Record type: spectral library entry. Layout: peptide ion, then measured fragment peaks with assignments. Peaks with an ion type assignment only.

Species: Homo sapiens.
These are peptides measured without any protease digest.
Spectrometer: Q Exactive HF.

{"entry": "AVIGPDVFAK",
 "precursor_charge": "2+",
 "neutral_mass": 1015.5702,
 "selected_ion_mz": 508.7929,
 "ms2": [[86.0973,100,"Imm-L/I"],[733.3903,67,"y7"],[143.1184,63,"a2"],[676.3682,57,"y6"],[846.4747,42,"y8"],[171.1133,37,"b2"],[120.0814,34,"Imm-F"],[72.0817,17,"Imm-V"],[365.2185,13,"y3"],[464.2874,8,"y4"],[369.1777,4,"int GPDV"],[270.1085,4,"int GPD"],[218.1506,3,"y2"],[312.1560,3,"int PDV"],[129.1026,3,"y1-H2O"],[147.1129,3,"y1"],[213.0873,3,"int PD"],[579.3146,1,"y5"],[367.1969,1,"y7^2+"],[530.2621,1,"int PDVFA"],[383.1921,1,"int IGPD"]]}
P(correct): 99%